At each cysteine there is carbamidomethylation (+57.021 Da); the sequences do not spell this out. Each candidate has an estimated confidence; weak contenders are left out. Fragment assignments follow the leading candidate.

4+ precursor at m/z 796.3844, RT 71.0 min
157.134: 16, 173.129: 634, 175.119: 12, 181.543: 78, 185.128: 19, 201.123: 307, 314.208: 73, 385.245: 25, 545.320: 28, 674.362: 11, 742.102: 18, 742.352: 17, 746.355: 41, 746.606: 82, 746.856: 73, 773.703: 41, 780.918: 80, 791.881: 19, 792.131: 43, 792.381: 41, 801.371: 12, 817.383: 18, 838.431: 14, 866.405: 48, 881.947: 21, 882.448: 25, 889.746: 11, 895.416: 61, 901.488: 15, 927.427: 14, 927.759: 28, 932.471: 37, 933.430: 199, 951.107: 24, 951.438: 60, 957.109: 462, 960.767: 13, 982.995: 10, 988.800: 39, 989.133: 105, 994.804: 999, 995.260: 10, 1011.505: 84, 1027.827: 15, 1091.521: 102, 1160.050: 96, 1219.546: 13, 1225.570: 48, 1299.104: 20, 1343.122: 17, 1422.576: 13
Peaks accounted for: 157.134 = int IA-CO, 173.129 = a2, 175.119 = y1, 185.128 = int IA, 201.123 = b2, 314.208 = b3, 385.245 = b4, 545.320 = y4, 674.362 = y5, 746.355 = y25^4+, 746.606 = y25^4+ isotope, 746.856 = y25^4+ 2nd isotope, 773.703 = y19^3+, 780.918 = y12^2+, 791.881 = p-H2O^4+, 792.131 = p-NH3^4+, 792.381 = p-NH3^4+ isotope, 817.383 = y20^3+, 838.431 = y13^2+, 866.405 = y21^3+, 881.947 = y14^2+, 882.448 = y14^2+ isotope, 895.416 = y22^3+, 901.488 = y7, 932.471 = y15^2+, 933.430 = y23^3+, 957.109 = y24^3+, 982.995 = y16^2+, 994.804 = y25^3+, 1011.505 = y17^2+, 1027.827 = y26^3+, 1091.521 = y18^2+, 1160.050 = y19^2+, 1225.570 = y20^2+, 1299.104 = y21^2+
Top hit: TVIANSFMHCGTTSDQFLRDNLEWLAR, probability 99%
Modifications: only the fixed ones; Chemical formula: C138H212N40O43S2; Theoretical neutral mass: 3181.5073 Da; Matched intensity: 89%; Backbone bonds with an ion: 19 of 26; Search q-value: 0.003; Source protein: 26S proteasome non-ATPase regulatory subunit 1 (PSMD1, Q99460); Order not shown by the fragments: Q16-D20, N21-L22, W24-A26

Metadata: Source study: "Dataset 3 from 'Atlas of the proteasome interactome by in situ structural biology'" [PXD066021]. Sample: Homo sapiens. The digesting enzyme was trypsin. Analysis was carried out on Orbitrap Eclipse.